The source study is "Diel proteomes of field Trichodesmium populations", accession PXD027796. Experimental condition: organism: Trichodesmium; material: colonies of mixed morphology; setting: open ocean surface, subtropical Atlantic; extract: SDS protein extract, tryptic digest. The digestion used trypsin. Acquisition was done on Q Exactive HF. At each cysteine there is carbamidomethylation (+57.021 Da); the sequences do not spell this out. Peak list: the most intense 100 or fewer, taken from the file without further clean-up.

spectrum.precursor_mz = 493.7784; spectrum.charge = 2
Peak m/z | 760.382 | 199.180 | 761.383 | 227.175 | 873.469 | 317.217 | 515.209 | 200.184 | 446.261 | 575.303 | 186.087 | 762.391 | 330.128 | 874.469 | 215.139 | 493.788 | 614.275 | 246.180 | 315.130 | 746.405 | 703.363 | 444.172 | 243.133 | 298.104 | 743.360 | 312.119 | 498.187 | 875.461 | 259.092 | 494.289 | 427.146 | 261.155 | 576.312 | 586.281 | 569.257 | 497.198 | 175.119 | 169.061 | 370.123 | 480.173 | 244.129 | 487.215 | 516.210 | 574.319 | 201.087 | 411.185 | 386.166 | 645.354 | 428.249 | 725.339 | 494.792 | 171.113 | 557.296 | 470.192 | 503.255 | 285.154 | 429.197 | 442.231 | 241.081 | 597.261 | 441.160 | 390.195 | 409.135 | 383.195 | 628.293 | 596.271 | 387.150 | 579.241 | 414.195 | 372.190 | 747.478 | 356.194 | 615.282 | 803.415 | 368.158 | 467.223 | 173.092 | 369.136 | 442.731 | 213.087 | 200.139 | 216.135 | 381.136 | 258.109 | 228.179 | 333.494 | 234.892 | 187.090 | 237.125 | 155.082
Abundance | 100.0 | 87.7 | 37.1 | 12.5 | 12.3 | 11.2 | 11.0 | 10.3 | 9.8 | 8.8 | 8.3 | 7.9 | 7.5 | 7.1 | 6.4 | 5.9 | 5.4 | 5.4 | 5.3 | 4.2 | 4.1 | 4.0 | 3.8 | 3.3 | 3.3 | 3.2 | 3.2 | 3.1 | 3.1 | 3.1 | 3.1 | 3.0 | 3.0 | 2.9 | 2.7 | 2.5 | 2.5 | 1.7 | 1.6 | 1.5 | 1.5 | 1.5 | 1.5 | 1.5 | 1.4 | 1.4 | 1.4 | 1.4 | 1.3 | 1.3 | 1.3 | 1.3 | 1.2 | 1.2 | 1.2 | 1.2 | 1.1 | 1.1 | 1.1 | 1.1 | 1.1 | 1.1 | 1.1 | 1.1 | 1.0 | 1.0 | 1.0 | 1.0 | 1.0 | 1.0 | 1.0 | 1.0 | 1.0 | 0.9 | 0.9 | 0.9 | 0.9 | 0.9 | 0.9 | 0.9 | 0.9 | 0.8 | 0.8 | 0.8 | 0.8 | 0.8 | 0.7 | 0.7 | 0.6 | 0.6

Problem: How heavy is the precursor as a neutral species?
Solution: 985.542 Da, which is the difference m/z − 1.00728 multiplied by 2.

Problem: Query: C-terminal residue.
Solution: Lysine (K)

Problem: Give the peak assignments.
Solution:
246.180 y2
317.217 y3
446.261 y4
575.303 y5
703.363 y6
760.382 y7
873.469 y8
227.175 b2
428.249 y4-H2O
557.296 y5-H2O
743.360 y7-NH3
199.180 a2
171.113 int(IG)
173.092 int(EA-CO)
186.087 int(GQ)
201.087 int(EA)
241.081 int(EE-H2O)
258.109 int(QE)
259.092 int(EE)
312.119 int(EEA-H2O)
315.130 int(GQE)
330.128 int(EEA)
387.150 int(QEE)
429.197 int(EEAV)
444.172 int(GQEE)
187.090 int(GQ)+i
200.184 a2+i
228.179 b2+i
761.383 y7+i
762.391 y7+2i
874.469 y8+i

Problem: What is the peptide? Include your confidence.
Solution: LIGQEEAVK 99%

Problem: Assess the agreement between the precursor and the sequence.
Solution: theoretical_mz=493.7795; error=-2.2 ppm.

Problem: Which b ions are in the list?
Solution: b2.

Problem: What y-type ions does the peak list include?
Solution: y2, y3, y4, y5, y6, y7 and y8.